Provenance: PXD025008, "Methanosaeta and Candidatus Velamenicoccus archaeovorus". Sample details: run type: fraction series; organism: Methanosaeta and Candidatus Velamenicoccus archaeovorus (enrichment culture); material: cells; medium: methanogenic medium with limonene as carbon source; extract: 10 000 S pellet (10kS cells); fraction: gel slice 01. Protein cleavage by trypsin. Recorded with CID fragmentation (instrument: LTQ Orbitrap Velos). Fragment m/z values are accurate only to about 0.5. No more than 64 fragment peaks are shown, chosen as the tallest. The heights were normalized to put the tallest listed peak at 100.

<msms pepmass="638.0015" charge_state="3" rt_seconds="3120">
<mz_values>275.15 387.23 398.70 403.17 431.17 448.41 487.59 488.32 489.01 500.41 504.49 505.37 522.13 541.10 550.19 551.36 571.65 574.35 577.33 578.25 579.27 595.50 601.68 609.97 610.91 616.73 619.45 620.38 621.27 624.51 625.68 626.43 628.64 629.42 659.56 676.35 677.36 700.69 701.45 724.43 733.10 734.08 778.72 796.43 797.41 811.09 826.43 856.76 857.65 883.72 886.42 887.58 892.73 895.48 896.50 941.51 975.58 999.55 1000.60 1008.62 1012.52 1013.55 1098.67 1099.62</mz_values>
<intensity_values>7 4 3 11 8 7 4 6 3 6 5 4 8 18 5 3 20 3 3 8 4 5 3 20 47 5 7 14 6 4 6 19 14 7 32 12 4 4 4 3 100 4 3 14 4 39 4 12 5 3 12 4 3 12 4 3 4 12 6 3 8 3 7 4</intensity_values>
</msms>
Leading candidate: QYGVM[Oxidation]VPLIVYENDKK
Confidence: 99%
Calculated mass: 1910.9812 Da | Mass error: +0.8 ppm | Cleavages seen: 9 of 15 | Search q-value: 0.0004
Explained peaks: 796.43 -> y6, 895.48 -> y7, 1008.62 -> y8, 609.97 -> y10++, 659.56 -> y11++, 733.10 -> y12++, 522.13 -> y13+++, 811.09 -> y14++, 541.10 -> y14+++, 892.73 -> y15++, 577.33 -> b5-H2O, 578.25 -> b5-NH3, 676.35 -> b6-H2O, 886.42 -> b8-H2O, 999.55 -> b9-H2O, 579.27 -> b5-NH3 isotope, 797.41 -> y6 isotope, 887.58 -> b8-H2O isotope, 896.50 -> y7 isotope